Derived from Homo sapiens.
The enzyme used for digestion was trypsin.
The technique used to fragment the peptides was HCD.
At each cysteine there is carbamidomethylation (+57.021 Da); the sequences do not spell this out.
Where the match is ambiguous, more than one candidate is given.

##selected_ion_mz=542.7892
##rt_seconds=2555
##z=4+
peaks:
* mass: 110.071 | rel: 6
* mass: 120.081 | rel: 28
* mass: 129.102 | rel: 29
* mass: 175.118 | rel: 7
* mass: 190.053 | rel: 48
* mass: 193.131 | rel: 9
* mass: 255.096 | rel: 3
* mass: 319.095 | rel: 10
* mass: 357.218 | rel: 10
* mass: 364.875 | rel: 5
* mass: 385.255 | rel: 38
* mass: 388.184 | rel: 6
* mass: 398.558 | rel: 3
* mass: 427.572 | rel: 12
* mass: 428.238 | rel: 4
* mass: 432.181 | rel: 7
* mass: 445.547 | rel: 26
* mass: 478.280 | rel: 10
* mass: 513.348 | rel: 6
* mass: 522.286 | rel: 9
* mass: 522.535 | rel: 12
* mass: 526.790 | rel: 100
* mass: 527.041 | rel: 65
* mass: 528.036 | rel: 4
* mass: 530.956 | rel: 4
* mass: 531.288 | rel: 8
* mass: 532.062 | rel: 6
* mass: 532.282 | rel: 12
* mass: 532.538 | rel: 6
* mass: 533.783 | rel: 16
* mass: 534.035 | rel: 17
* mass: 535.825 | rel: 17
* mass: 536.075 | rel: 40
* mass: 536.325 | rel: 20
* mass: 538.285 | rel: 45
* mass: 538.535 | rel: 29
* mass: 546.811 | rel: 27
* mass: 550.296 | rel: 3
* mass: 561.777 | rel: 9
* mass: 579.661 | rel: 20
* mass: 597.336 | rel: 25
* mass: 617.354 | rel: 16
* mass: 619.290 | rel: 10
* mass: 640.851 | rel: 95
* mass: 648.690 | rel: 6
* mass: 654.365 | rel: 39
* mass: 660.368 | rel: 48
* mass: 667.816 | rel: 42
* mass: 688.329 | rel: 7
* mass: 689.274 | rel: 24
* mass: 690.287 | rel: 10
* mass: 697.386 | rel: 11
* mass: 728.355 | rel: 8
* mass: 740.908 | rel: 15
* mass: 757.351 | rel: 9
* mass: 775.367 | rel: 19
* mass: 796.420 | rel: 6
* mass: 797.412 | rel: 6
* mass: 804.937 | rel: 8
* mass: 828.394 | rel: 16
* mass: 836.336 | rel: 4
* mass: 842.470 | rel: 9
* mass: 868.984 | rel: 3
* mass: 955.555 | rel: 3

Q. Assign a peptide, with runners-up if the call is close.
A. [Acetyl]-M[Oxidation]ELKQSLSTHLEAEKPLR (99%)

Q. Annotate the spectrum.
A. 526.790 [precursor-64^4+] | 640.851 [y_11^2+] | 527.041 [precursor-64^4+ M+1] | 660.368 [y_17^3+] | 190.053 [b_1] | 538.285 [precursor-18^4+] | 385.255 [y_3] | 538.535 [precursor-17^4+] | 546.811 [y_9^2+] | 597.336 [y_10^2+] | 579.661 [y_15^3+] | 775.367 [b_6] | 828.394 [b_14^2+] | 617.354 [y_16^3+] | 740.908 [y_13^2+] | 427.572 [y_11^3+] | 697.386 [y_12^2+] | 357.218 [y_6^2+] | 478.280 [y_8^2+] | 319.095 [b_2] | 193.131 [y_3^2+] | 757.351 [b_6-18] | 842.470 [y_7] | 728.355 [b_12^2+] | 804.937 [y_14^2+] | 688.329 [b_5] | 175.118 [y_1] | 432.181 [b_3] | 513.348 [y_4] | 796.420 [y_14-17^2+] | 388.184 [b_6^2+] | 110.071 [imm(H)] | 364.875 [y_9^3+] | 398.558 [y_10^3+] | 955.555 [y_8] | 868.984 [y_15^2+] | 255.096 [b_2-64]

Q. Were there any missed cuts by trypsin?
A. n = 1; after K4.

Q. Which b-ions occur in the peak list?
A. b1, b2, b3, b5, b6, b12 and b14.

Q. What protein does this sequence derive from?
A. bMERB domain-containing protein 1 (BMERB1, Q96MC5), residues 1 to 18.

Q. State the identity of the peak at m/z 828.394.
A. You are looking at b_14^2+ at m/z 828.394, which corresponds to the first 14 residues (MELKQSLSTHLEAE), charge 2+.